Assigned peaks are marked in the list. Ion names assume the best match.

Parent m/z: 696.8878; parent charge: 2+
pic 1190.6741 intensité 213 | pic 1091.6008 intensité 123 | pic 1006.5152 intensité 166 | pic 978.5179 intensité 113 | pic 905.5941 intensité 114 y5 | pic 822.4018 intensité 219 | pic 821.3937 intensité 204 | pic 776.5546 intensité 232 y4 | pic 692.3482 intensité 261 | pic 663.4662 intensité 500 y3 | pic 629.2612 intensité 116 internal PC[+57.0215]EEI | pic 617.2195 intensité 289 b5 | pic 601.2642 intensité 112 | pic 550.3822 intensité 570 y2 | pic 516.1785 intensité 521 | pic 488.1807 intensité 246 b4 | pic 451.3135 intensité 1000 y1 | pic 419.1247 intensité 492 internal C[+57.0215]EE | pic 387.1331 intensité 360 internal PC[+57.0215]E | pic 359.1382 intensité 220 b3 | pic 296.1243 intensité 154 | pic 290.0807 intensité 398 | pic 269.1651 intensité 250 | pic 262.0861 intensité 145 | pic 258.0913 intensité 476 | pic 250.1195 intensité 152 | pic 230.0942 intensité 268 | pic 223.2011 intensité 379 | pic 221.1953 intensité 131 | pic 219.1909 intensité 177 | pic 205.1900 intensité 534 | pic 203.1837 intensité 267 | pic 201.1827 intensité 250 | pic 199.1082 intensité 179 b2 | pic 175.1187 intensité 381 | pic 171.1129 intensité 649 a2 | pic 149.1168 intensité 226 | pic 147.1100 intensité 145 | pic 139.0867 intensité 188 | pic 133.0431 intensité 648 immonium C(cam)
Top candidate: TPC[+57.0215]EEILVK[+304.2054]
ID confidence: near certain
Molecular formula: C54[13C]7H105N14[15N]O19S
Calculated mass: 1391.7637 Da
Precursor mass error: -1.9 ppm
Explained intensity: 47%
Residues whose order the peaks leave open: T1-P2

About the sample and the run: Origin (species): Capra hircus. Experimental condition: strain: Anhui white goat; material: ovary; itraq mix: prepubertal and pubertal ovaries. Cleaved with trypsin. Analysis was carried out on Q Exactive HF.